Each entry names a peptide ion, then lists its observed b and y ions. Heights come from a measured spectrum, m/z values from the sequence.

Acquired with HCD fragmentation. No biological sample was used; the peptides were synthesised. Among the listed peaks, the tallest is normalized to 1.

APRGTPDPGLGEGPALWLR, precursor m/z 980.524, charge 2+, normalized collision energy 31
175.119 (I=0.06) y1
288.203 (I=0.01) y2
325.198 (I=0.03) b3
483.267 (I=0.01) b5
687.344 (I=0.01) b15^2
695.347 (I=1.00) b7
743.886 (I=0.01) b16^2
812.478 (I=0.08) y7
836.926 (I=0.01) b17^2
896.479 (I=0.04) y17^2
962.505 (I=0.01) b10
998.542 (I=0.01) y9
1148.569 (I=0.03) b12
1265.700 (I=0.72) y12
1477.780 (I=0.01) y14
1486.765 (I=0.01) b16

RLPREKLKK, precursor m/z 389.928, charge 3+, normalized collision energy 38
147.113 (I=0.86) y1
262.177 (I=0.33) b4^2
270.192 (I=0.39) b2
326.698 (I=0.23) b5^2
390.746 (I=1.00) b6^2
447.288 (I=0.46) b7^2
511.335 (I=0.47) b8^2
652.389 (I=0.26) b5

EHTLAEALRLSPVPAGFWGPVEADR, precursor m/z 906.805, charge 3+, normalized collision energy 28
175.119 (I=0.29) y1
267.109 (I=1.00) b2
361.183 (I=0.09) y3
368.156 (I=0.23) b3
481.241 (I=0.09) b4
611.333 (I=0.18) b11^2
651.317 (I=0.65) y12^2
686.347 (I=0.26) y6
709.394 (I=0.10) b13^2
743.368 (I=0.60) y7
927.487 (I=0.10) y17^2
929.448 (I=0.37) y8
984.029 (I=0.13) y18^2
1017.034 (I=0.08) b19^2
1019.547 (I=0.21) y19^2
1076.516 (I=0.12) y9
1084.068 (I=0.35) y20^2
1119.587 (I=0.68) y21^2
1133.537 (I=0.35) y10
1176.129 (I=0.49) y22^2
1221.659 (I=0.16) b11
1226.653 (I=0.94) y23^2
1301.627 (I=0.59) y12
1417.780 (I=0.35) b13
1497.749 (I=0.10) y14

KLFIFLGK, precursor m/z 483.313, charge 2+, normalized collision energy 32
147.113 (I=0.21) y1
204.134 (I=0.60) y2
242.186 (I=0.13) b2
317.218 (I=0.45) y3
362.723 (I=0.01) y6^2
389.255 (I=0.07) b3
419.265 (I=0.01) y7^2
464.287 (I=0.53) y4
502.339 (I=0.09) b4
577.371 (I=0.28) y5
649.407 (I=0.11) b5
724.439 (I=1.00) y6
762.491 (I=0.05) b6
819.513 (I=0.04) b7
837.523 (I=0.59) y7

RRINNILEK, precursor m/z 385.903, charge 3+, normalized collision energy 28
147.113 (I=0.27) y1
270.672 (I=0.01) b4^2
276.155 (I=0.05) y2
327.693 (I=0.38) b5^2
384.235 (I=0.64) b6^2
389.239 (I=0.05) y3
440.777 (I=0.65) b7^2
505.299 (I=1.00) b8^2
767.464 (I=0.05) b6

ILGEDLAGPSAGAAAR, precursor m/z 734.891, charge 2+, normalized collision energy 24
175.119 (I=0.05) y1
227.175 (I=0.13) b2
284.197 (I=0.04) b3
413.239 (I=0.08) b4
445.252 (I=0.07) y5
516.289 (I=0.05) y6
528.266 (I=0.14) b5
621.807 (I=0.17) y14^2
641.350 (I=0.12) b6
678.349 (I=0.14) y15^2
700.374 (I=0.37) y8
712.388 (I=0.19) b7
757.395 (I=1.00) y9
828.432 (I=0.59) y10
941.516 (I=0.11) y11
1056.543 (I=0.21) y12
1242.607 (I=0.26) y14

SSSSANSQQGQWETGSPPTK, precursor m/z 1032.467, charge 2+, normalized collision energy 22
147.113 (I=0.02) y1
345.213 (I=0.05) y3
349.135 (I=0.01) b4
420.173 (I=0.04) b5
442.266 (I=1.00) y4
529.298 (I=0.08) y5
534.215 (I=0.07) b6
586.320 (I=0.15) y6
621.247 (I=0.05) b7
687.367 (I=0.20) y7
749.306 (I=0.08) b8
765.863 (I=0.01) y14^2
816.410 (I=0.13) y8
822.884 (I=0.04) y15^2
858.403 (I=0.04) y16^2
877.365 (I=0.13) b9
901.919 (I=0.06) y17^2
934.386 (I=0.03) b10
945.435 (I=0.07) y18^2
1002.489 (I=0.18) y9
1062.445 (I=0.07) b11
1130.548 (I=0.04) y10
1187.569 (I=0.25) y11
1248.524 (I=0.05) b12
1315.628 (I=0.16) y12
1377.567 (I=0.07) b13
1443.686 (I=0.07) y13
1478.614 (I=0.04) b14
1530.718 (I=0.08) y14
1622.668 (I=0.16) b16
1644.761 (I=0.05) y15

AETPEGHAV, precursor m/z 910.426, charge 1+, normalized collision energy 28
326.182 (I=0.27) y3
383.204 (I=0.22) y4
609.299 (I=1.00) y6
710.347 (I=0.40) y7
722.310 (I=0.65) b7
793.348 (I=0.66) b8

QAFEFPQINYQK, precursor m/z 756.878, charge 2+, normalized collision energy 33
147.113 (I=0.09) y1
200.103 (I=0.27) b2
275.171 (I=0.09) y2
347.171 (I=0.25) b3
438.235 (I=0.11) y3
445.740 (I=0.15) y7^2
476.214 (I=0.11) b4
519.274 (I=0.07) y8^2
552.278 (I=0.31) y4
623.282 (I=0.03) b5
665.362 (I=0.18) y5
793.420 (I=0.07) y6
848.394 (I=0.02) b7
890.473 (I=1.00) y7
1037.542 (I=0.27) y8
1166.584 (I=0.11) y9
1313.652 (I=0.16) y10
1384.690 (I=0.03) y11

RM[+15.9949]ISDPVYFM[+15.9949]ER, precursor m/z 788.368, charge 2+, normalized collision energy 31
175.119 (I=0.35) y1
304.162 (I=0.04) y2
619.287 (I=0.94) b5
761.329 (I=0.03) y5
815.408 (I=0.07) b7
957.450 (I=1.00) y7
978.471 (I=0.07) b8
1125.540 (I=0.04) b9
1159.509 (I=0.03) y9
1272.575 (I=0.04) b10
1272.593 (I=0.04) y10

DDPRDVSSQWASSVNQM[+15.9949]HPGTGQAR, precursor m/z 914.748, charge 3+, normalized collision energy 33
175.119 (I=0.09) y1
343.683 (I=0.03) y7^2
412.212 (I=0.07) y8^2
431.236 (I=0.03) y4
532.284 (I=0.04) y5
589.305 (I=0.09) y6
593.760 (I=0.04) b10^2
606.781 (I=0.04) y11^2
629.278 (I=0.04) b11^2
686.358 (I=1.00) y7
698.310 (I=0.03) b6
823.417 (I=0.18) y8
970.452 (I=0.05) y9
1000.433 (I=0.11) b9
1212.554 (I=0.05) y11
1257.549 (I=0.03) b11